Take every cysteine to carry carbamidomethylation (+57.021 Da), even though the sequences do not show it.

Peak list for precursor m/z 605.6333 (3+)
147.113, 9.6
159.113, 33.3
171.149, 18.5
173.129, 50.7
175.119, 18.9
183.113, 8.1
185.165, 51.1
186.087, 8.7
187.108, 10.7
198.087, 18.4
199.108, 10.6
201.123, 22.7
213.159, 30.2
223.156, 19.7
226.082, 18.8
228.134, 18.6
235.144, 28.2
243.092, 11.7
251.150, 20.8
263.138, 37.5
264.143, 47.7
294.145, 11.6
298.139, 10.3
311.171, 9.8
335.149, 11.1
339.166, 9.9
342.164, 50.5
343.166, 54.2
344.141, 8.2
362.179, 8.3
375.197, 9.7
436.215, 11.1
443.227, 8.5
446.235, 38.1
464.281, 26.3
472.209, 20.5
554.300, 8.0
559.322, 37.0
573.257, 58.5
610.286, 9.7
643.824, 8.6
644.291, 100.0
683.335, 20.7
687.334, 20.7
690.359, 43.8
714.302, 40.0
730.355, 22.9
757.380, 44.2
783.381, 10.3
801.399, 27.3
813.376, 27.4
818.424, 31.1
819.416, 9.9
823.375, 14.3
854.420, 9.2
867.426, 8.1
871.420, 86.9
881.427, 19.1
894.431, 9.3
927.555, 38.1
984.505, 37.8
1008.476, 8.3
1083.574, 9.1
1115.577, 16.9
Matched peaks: 175.119: y1+; 226.082: b2-NH3+; 335.149: y2+; 339.166: b3-NH3+; 436.215: y7++; 443.227: b4+; 472.209: y3+; 573.257: y4+; 644.291: y5+; 714.302: b7-H2O+; 730.355: y13++; 757.380: y6+; 813.376: b8-H2O+; 871.420: y7+; 984.505: y8+; 1083.574: y9+
Assignment: QNLSSSDVLNLATHCR (0.99)
PTMs: only the fixed ones; Calculated mass: 1813.8741 Da; Precursor error: +2.2 ppm; Share of listed intensity explained: 34%; Backbone bonds with an ion: 11 of 15; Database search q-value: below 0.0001; Protein's organism: Bdellovibrio bacteriovorus; Order not fixed by the main ion series: Q1-L3, S5-D7

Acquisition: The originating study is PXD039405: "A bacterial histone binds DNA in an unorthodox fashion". The sample: organism: Bdellovibrio bacteriovorus; material: cells; extract: whole cell extract; method: Q Exactive, HCD, 120 min gradient. Peptides were produced with trypsin as the protease. Dissociation method: HCD.